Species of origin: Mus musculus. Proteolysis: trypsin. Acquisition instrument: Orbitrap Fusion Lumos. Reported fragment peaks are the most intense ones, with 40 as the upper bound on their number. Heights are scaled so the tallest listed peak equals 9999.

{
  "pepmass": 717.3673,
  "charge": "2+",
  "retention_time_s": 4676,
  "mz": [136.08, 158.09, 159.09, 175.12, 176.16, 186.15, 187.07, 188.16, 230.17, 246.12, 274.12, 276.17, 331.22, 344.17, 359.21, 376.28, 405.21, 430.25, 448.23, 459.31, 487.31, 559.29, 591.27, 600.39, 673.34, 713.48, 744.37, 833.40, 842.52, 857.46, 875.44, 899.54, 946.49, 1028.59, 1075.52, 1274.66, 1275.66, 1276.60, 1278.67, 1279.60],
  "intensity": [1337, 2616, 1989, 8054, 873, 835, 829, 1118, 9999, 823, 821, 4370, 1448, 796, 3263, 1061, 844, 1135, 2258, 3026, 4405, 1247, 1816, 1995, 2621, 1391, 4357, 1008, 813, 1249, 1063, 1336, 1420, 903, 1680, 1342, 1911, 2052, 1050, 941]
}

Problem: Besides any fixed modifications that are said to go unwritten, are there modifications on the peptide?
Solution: Yes. Present: a TMT 6/10/11-plex tag on the N-terminus.

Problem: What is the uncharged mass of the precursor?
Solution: By the relation M = (m/z − 1.00728) × 2, M is 1432.720 Da.

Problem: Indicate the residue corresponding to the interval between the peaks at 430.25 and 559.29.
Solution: A gap of 129.04 fits glutamate (E), residue mass 129.04.

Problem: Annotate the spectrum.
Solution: y1-NH3 at 158.09, Imm-W at 159.09, y1 at 175.12, tag ion at 230.17, SW-CO internal at 246.12, SW internal at 274.12, a1 at 331.22, y2-NH3 at 344.17, b1 at 359.21, b2 at 430.25, y3 at 448.23, b3 at 559.29, b4 at 673.34, b5 at 744.37, b6 at 857.46, y7 at 875.44, y9 at 1075.52

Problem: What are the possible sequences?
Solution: (tmt)-EAENAIESWR (near certain)